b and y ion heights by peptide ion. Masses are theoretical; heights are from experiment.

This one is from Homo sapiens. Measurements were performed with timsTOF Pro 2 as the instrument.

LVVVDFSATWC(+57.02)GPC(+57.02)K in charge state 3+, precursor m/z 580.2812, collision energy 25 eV
404.167 33 y6^2
404.196 28 y3
411.297 38 b4
454.691 54 y7^2
461.218 48 y4
526.324 22 b5
621.248 100 y5
664.774 36 y11^2
673.392 25 b6
714.308 39 y12^2
760.424 25 b7
763.842 54 y13^2
807.328 41 y6
831.461 31 b8
908.375 44 y7
932.509 10 b9
979.412 10 y8
1066.444 28 y9
1213.513 24 y10
1328.540 22 y11

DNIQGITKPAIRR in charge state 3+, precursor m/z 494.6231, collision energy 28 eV
343.161 28 b3
444.304 20 y3
477.814 28 y8^2
506.325 44 y9^2
570.354 100 y10^2
576.325 42 b11^2
612.394 33 y5
626.896 44 y11^2
740.489 22 y6
841.537 19 y7

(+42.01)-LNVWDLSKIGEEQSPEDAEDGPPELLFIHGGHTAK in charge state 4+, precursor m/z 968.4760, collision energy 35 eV
513.278 28 y5
556.311 20 b9^2
570.299 36 y6
597.343 47 y11^2
707.358 49 y7
710.391 28 y13^2
758.917 48 y14^2
783.404 14 b6
787.428 58 y15^2
820.442 19 y8
821.410 22 b14^2
844.941 100 y16^2
869.936 33 b15^2
870.436 29 b7
909.463 95 y17^2
934.457 40 b16^2
944.981 76 y18^2
967.511 51 y9
991.971 26 b17^2
1002.495 79 y19^2
1027.489 29 b18^2
1067.016 73 y20^2
1080.595 13 y10
1092.011 27 b19^2
1115.542 42 y21^2
1149.524 28 b20^2
1178.035 20 b21^2
1193.679 12 y11
1226.561 7 b22^2
1275.088 42 b23^2
1287.609 37 y24^2
1339.609 19 b24^2

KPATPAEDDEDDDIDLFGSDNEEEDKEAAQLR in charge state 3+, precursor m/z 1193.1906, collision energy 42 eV
558.336 60 y5
810.399 50 b8
815.473 36 y7
845.879 100 y15^2
975.956 53 y17^2
1059.543 35 y9
1260.014 76 b23^2
1546.698 69 y13

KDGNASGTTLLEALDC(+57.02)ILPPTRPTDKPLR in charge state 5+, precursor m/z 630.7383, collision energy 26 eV
513.351 31 y4
573.263 46 b6
590.844 24 y10^2
630.284 35 b7
639.370 100 y11^2
686.359 40 b14^2
695.912 33 y12^2
731.332 26 b8
752.454 28 y13^2
832.380 17 b9
945.464 22 b10
982.579 9 y8
1046.565 22 y18^2
1058.548 21 b11

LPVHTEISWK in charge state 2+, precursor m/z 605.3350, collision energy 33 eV
333.192 20 y2
420.224 24 y3
447.271 83 b4
533.308 41 y4
662.351 26 y5
677.362 12 b6
763.398 100 y6
790.446 54 b7
877.478 26 b8
900.457 57 y7
999.526 37 y8
1063.557 17 b9
1096.579 34 y9